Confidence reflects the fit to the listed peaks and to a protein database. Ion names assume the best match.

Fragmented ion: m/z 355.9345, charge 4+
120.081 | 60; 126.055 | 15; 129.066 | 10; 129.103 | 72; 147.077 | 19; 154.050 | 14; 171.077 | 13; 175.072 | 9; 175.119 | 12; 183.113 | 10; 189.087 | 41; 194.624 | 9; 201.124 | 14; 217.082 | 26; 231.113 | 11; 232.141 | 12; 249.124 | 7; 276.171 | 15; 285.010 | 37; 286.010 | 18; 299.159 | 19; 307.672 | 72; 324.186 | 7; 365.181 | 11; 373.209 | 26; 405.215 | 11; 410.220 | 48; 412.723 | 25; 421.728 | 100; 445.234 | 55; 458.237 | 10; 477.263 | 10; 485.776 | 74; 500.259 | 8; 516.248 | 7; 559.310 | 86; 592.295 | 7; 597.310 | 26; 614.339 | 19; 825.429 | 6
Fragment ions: {"175.119": "y1", "232.141": "y2", "194.624": "y3²⁺", "614.339": "y5", "307.672": "y5²⁺", "421.728": "y7²⁺", "485.776": "y8²⁺", "324.186": "y8³⁺", "559.310": "y9²⁺", "373.209": "y9³⁺", "445.234": "y11³⁺", "175.072": "b2", "500.259": "y4-NH3", "597.310": "y5-NH3", "299.159": "y5-NH3²⁺", "825.429": "y7-NH3", "412.723": "y7-H2O²⁺", "477.263": "y8-NH3²⁺", "147.077": "a2", "189.087": "SE-CO internal", "217.082": "SE internal", "276.171": "FK internal", "405.215": "EFK internal", "120.081": "Imm-F"}
Suggested sequence: SSEFKEVPERGR (almost certain)
Modifications: none; Error: -1.2 ppm; Matched intensity: 71%; Backbone bonds with an ion: 9 of 11; From protein: Interferon regulatory factor 9 (IRF9, Q00978); Measured neutral mass: 1419.709 Da

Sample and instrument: The sample was taken from Homo sapiens. The peptides result from digestion with trypsin. Spectra were acquired by HCD fragmentation.